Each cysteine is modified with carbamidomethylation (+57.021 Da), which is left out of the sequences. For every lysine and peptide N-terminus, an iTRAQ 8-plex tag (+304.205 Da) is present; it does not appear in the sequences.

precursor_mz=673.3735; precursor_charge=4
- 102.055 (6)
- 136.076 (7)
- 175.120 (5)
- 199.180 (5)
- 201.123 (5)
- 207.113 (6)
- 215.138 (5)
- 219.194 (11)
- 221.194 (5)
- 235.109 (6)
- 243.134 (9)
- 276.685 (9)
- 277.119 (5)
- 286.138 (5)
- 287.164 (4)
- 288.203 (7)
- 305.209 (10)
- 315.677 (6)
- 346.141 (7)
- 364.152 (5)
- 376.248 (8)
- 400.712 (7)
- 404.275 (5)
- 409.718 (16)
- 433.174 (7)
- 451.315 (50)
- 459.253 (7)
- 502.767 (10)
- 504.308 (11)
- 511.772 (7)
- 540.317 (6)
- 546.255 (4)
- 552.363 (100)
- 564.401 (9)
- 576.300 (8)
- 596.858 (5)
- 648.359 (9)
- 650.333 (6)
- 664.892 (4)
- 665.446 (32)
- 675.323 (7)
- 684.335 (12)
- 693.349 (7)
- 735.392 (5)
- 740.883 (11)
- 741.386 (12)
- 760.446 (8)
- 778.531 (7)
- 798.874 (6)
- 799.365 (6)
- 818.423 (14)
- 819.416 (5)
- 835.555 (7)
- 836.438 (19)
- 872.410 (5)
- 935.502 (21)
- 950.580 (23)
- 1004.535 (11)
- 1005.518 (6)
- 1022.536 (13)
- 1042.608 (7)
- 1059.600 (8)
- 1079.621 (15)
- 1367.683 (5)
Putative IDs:
1. AQSGSTVSFESLLEN[Deamidated]GLITK (confidence 99%)
Elemental formula: C104[13C]14H196N28[15N]2O40; Calculated monoisotopic mass: 2689.4636 Da; Explained intensity: 64%; Precursor neutral mass: 2689.465 Da; Order taken from the database: S3-G4, F9-L12
Ion assignments: 102.055 (imm(E)); 201.123 (int. TV); 207.113 (int. SF-CO); 215.138 (int. IT); 235.109 (int. SF); 243.134 (int. LE); 276.685 (y2(2+)); 277.119 (int. FE); 286.138 (int. N[Deamidated]GL); 305.209 (tag ion); 376.248 (b1); 451.315 (y1); 504.308 (b2); 540.317 (y7(2+)); 552.363 (y2); 596.858 (y8(2+)); 648.359 (b4); 665.446 (y3); 735.392 (b5); 778.531 (y4); 818.423 (b6-H2O); 819.416 (b6-NH3); 835.555 (y5); 836.438 (b6); 935.502 (b7); 950.580 (y6); 1004.535 (b8-H2O); 1005.518 (b8-NH3); 1022.536 (b8); 1079.621 (y7); 1367.683 (b11-H2O)

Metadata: This one is from Phaeodactylum tricornutum. Sample conditions: material: cells. The peptides come from proteins digested with trypsin. Tandem mass spectra were obtained on LTQ Orbitrap Velos.